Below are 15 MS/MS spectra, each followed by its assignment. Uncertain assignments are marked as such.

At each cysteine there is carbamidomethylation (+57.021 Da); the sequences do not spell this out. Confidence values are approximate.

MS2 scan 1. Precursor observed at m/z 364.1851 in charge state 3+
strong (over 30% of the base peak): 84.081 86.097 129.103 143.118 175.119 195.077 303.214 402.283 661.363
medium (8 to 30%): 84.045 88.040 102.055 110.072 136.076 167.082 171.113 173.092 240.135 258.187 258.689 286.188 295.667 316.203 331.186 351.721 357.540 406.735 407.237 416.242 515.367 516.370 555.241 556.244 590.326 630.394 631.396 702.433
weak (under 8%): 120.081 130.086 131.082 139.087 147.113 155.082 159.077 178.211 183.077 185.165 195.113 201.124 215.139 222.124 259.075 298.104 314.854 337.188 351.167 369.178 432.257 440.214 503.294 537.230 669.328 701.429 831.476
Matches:
#1 (pyro)-EM(ox)GIASAEKR via the M+1 peak: 0.99
Elemental formula: C44H76N14O16S | Calculated mass: 1088.5284 Da | Share of listed intensity explained: 47%
Fragment matches:
84.045  a1+
84.081  imm K-NH3
86.097  imm L/I
102.055  imm E
175.119  y1+
195.077  b2-CH4SO+
259.075  b2+
286.188  y2-NH3+
295.667  y5++
303.214  y2+
331.186  y6++
407.237  y8-H2O++
416.242  y8++
432.257  y3+
503.294  y4+
590.326  y5+
661.363  y6+
831.476  y8+

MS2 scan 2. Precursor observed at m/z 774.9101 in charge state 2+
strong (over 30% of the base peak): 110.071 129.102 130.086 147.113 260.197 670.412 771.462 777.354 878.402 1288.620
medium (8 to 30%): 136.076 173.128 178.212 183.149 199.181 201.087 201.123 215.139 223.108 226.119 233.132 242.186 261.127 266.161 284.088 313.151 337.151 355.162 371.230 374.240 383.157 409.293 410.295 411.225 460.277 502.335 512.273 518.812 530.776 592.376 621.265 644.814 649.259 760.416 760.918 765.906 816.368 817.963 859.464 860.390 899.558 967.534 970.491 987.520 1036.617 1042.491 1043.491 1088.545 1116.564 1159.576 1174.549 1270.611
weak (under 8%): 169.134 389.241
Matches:
#1 (pyro)-EN(deam)GVEHKTPIAEIK via the M+1 peak: 0.99
Elemental formula: C68H110N18O23 | Calculated mass: 1546.7991 Da | Share of listed intensity explained: 65%
Fragment matches:
110.071  imm H
129.102  y1-H2O+
130.086  y1-NH3+
147.113  y1+
201.087  internal AE
242.186  y2-H2O+
260.197  y2+
266.161  internal HK
284.088  b3+
355.162  a4+
371.230  y3-H2O+
383.157  b4+
389.241  y3+
411.225  internal PIAE
460.277  y4+
518.812  y9++
621.265  a6+
644.814  b12++
649.259  b6+
670.412  y6+
771.462  y7+
777.354  b7+
860.390  b8-H2O+
878.402  b8+
899.558  y8+
1036.617  y9+
1088.545  b10+
1159.576  b11+
1270.611  b12-H2O+
1288.620  b12+

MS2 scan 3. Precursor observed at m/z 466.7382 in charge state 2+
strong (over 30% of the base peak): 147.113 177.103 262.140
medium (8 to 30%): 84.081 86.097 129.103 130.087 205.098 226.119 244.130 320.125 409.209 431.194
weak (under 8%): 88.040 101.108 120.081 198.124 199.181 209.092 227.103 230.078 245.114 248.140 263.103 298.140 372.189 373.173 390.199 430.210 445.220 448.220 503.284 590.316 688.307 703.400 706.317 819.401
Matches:
#1 NN(deam)LSIENK: 0.65
#2 N(deam)NLSIENK: 0.35
Positional isomers that this scan does not fully resolve.
Fragment matches under the best match:
84.081  imm K-NH3
86.097  imm L/I
101.108  imm K
129.103  y1-H2O+
130.087  y1-NH3+
147.113  y1+
230.078  b2+
244.130  y2-NH3+
372.189  y3-H2O+
373.173  y3-NH3+
390.199  y3+
503.284  y4+
590.316  y5+
703.400  y6+

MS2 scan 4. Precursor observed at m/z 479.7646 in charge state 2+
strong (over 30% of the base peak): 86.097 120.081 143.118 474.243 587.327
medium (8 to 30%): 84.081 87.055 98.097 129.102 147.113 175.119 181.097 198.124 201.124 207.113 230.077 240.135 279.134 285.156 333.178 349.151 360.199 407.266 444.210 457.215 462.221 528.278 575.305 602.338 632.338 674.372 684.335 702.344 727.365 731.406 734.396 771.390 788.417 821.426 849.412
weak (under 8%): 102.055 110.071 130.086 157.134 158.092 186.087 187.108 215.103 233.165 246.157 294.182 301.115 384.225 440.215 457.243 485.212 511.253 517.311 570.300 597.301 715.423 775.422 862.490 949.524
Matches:
#1 (ac)-KNVALN(deam)EK: 0.98
Elemental formula: C41H71N11O15 | Calculated mass: 957.5131 Da | Share of listed intensity explained: 35%
Fragment matches:
84.081  imm K-NH3
86.097  imm L/I
87.055  imm N
102.055  imm E
129.102  y1-H2O+
130.086  y1-NH3+
143.118  a1+
147.113  y1+
285.156  b2+
384.225  b3+
575.305  y5+
674.372  y6+
771.390  y7-NH3+
788.417  y7+

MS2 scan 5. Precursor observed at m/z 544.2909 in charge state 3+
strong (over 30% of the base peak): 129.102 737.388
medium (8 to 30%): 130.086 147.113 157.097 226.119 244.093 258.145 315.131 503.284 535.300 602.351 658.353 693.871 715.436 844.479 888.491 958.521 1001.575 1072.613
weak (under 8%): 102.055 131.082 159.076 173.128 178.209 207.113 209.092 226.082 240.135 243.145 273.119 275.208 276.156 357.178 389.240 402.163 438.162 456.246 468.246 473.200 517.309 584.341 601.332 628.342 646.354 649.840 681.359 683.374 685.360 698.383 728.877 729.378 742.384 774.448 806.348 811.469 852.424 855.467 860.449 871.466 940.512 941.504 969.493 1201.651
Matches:
#1 (ac)-ISANEAINKENQKK via the M+2 peak: 0.90
Elemental formula: C68H117N21O25 | Calculated mass: 1627.8529 Da | Share of listed intensity explained: 56%
Fragment matches:
102.055  imm E
129.102  y1-H2O+
130.086  y1-NH3+
147.113  y1+
273.119  internal SAN
275.208  y2+
315.131  internal ANE
402.163  internal SANE
517.309  y4+
601.332  y10++
628.342  y5-H2O+
646.354  y5+
649.840  y11-NH3++
658.353  y11++
685.360  y12-NH3++
693.871  y12++
728.877  y13-NH3++
729.378  y13-NH3++ M+1
737.388  y13++
774.448  y6+
871.466  y7-NH3+
888.491  y7+
1001.575  y8+
1072.613  y9+
1201.651  y10+

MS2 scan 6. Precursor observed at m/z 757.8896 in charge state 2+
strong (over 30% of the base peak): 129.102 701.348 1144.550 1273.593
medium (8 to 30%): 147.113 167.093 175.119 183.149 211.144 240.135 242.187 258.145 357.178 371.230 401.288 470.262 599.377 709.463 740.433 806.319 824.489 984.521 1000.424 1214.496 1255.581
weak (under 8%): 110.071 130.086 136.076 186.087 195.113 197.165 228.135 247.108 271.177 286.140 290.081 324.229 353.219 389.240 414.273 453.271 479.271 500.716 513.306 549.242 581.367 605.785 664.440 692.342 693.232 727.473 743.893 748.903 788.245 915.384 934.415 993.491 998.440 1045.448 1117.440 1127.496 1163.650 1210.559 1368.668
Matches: no peptide assigned

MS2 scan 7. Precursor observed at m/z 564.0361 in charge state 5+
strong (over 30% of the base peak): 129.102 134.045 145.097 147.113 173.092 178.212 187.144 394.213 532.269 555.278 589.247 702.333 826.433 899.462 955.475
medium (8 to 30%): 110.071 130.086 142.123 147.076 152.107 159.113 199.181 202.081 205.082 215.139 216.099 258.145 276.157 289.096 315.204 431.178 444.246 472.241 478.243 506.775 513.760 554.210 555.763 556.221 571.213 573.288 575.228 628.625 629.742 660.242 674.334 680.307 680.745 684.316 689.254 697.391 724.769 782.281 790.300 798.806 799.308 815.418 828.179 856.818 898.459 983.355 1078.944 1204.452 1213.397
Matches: unassigned

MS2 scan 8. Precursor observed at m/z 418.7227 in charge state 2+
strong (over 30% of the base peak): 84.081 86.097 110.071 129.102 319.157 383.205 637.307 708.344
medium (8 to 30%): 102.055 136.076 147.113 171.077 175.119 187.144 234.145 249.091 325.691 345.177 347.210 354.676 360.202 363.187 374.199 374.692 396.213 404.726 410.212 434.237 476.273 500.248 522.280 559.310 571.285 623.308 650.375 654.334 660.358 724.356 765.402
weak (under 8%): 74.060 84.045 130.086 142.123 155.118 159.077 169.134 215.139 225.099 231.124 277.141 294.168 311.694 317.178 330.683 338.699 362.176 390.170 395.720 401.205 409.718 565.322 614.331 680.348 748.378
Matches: no confident match

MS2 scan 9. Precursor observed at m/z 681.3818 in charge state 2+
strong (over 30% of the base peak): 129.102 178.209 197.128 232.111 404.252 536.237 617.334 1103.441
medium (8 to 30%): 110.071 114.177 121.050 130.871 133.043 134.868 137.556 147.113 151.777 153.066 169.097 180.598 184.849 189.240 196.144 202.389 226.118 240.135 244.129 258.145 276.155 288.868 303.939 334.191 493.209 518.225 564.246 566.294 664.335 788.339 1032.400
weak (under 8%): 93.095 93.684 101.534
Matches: unknown

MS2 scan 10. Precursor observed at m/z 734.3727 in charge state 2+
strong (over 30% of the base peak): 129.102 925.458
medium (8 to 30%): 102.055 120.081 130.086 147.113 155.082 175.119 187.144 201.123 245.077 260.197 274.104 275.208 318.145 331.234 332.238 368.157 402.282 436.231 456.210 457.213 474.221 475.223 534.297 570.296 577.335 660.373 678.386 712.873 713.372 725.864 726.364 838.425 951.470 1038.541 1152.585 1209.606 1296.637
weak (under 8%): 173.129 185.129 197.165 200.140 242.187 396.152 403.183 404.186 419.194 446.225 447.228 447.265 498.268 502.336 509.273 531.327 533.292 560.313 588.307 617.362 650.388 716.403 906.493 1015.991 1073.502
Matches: not identified

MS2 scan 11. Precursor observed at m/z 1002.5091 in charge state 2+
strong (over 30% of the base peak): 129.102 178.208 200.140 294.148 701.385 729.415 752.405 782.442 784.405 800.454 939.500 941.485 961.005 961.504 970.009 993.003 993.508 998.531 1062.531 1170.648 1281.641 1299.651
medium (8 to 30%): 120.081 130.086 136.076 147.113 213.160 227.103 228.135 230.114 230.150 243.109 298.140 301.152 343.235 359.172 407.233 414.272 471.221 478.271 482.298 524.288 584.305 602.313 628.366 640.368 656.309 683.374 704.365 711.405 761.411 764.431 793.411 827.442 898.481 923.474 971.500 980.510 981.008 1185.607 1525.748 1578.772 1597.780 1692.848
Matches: unidentified

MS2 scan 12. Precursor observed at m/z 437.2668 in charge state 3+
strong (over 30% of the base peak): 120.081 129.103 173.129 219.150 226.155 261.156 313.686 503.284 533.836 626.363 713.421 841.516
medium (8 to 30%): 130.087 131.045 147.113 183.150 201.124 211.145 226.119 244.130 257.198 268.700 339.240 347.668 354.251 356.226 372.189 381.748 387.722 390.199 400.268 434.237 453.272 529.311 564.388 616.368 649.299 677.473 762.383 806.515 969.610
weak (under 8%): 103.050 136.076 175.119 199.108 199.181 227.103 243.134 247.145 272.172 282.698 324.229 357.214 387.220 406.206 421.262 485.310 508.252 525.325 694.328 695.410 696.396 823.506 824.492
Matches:
#1 (ac)-SLPKKPIIENK via the M+1 peak: 0.90
Elemental formula: C60H105N15O17 | Calculated mass: 1307.7813 Da | Share of listed intensity explained: 49%
Fragment matches:
129.103  y1-H2O+
130.087  y1-NH3+
147.113  y1+
243.134  b2+
244.130  y2-NH3+
261.156  y2+
324.229  internal PII
339.240  internal LPK
354.251  internal PKK
356.226  y9+++
357.214  y6++
372.189  y3-H2O+
390.199  y3+
421.262  y7++
453.272  internal PIIE
485.310  y8++
503.284  y4+
525.325  y9-NH3++
533.836  y9++
564.388  internal PKKPI
616.368  y5+
677.473  internal PKKPII
695.410  y6-H2O+
696.396  y6-NH3+
713.421  y6+
806.515  b7+
823.506  y7-H2O+
824.492  y7-NH3+
841.516  y7+
969.610  y8+

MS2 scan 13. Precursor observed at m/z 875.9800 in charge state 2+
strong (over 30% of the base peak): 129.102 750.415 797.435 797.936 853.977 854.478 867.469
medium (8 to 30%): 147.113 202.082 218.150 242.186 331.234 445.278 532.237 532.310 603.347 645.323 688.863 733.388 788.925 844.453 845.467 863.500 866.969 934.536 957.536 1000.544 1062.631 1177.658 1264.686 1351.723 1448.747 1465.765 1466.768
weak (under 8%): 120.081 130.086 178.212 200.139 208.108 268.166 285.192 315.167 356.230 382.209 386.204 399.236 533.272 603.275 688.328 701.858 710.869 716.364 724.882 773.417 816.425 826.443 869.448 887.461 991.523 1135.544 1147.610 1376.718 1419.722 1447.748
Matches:
#1 (ac)-IKN(deam)SSDKAIFASNLAK via the M+1 peak: 0.90
Elemental formula: C77H128N20O26 | Calculated mass: 1748.9309 Da | Share of listed intensity explained: 61%
Fragment matches:
120.081  imm F
129.102  y1-H2O+
130.086  y1-NH3+
147.113  y1+
200.139  y2-H2O+
202.082  internal SN
218.150  y2+
315.167  internal DKA
331.234  y3+
386.204  internal ASNL
445.278  y4+
532.310  y5+
603.347  y6+
724.882  y14-H2O++
733.388  y7-NH3+
750.415  y7+
788.925  y15-H2O++
797.936  y15++
863.500  y8+
866.969  precursor-NH3++
867.469  precursor-NH3++ M+1
869.448  b8-H2O+
934.536  y9+
1000.544  b9+
1062.631  y10+
1147.610  b10+
1177.658  y11+
1264.686  y12+
1351.723  y13+
1419.722  b13+
1448.747  y14-H2O+
1466.768  y14+

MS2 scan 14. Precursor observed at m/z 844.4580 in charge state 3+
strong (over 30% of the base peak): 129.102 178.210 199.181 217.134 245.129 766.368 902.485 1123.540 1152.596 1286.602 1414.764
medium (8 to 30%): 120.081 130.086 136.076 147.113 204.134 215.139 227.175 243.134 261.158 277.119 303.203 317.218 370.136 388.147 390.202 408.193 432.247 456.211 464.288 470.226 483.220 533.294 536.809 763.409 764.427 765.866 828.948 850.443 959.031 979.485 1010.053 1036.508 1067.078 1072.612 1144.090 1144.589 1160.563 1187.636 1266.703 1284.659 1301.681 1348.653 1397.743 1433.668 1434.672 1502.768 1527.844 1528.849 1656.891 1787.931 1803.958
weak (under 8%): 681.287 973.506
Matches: unassigned

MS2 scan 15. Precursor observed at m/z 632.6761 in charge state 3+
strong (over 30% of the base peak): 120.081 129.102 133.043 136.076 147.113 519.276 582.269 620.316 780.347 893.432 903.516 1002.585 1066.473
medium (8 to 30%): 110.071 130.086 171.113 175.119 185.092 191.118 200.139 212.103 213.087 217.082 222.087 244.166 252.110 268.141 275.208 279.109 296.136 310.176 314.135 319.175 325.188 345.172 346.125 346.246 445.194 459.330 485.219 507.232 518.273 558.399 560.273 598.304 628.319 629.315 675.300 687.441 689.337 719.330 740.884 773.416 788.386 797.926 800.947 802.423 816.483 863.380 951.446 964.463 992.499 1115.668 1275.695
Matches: no confident match

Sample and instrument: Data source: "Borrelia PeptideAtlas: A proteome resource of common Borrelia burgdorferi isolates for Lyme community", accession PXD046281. Taxon: Borreliella burgdorferi. Cultured spirochetes; membrane proteins enriched by surface biotinylation, total proteome fractionated by high pH reversed-phase chromatography; tryptic digests analysed by LC-MS/MS (Q Exactive and other instruments).